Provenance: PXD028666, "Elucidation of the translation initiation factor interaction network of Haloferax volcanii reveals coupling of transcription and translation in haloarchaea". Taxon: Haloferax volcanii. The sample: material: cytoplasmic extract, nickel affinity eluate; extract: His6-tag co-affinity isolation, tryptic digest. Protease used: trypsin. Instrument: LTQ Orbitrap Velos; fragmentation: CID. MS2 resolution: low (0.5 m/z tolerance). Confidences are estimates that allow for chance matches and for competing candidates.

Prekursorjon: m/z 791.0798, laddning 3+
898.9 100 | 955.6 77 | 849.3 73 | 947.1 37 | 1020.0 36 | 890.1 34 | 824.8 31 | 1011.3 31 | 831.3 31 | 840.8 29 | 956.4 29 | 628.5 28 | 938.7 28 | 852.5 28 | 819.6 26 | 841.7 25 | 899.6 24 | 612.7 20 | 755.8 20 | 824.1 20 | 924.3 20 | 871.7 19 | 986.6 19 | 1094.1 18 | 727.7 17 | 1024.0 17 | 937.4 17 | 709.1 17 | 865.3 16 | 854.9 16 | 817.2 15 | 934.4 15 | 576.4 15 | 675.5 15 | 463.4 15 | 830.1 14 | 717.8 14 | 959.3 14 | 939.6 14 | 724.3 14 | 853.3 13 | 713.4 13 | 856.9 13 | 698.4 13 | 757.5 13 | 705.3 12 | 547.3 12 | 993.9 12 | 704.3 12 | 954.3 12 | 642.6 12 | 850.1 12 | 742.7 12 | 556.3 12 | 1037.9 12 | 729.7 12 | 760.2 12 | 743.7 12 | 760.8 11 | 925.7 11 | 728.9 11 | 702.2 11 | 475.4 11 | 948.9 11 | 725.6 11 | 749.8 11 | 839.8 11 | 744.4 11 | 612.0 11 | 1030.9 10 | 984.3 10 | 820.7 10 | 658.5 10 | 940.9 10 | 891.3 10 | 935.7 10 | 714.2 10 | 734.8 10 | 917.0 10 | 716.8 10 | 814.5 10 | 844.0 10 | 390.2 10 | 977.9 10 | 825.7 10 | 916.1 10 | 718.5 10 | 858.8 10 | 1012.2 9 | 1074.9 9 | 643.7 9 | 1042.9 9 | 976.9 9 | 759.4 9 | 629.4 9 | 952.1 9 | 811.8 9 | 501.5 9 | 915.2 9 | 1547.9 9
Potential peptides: {"DAFEIVNERTEENPVQVLIR": "99%"}
Modifications: none
Elemental formula: C103H167N29O35
Monoisotopic mass: 2370.2179 Da
Species: Haloferax volcanii
Observed mass: 2370.218 Da
Fragment annotation: 628.5 y5, 824.8 y7, 938.7 y8, 849.3 y14++, 898.9 y15++, 1020.0 y17++, 463.4 b4, 576.4 b5, 675.5 b6, 1547.9 b13, 1042.9 b18++, 727.7 y6 or y12++, 629.4 y5 iso1, 825.7 y7 iso1, 939.6 y8 iso1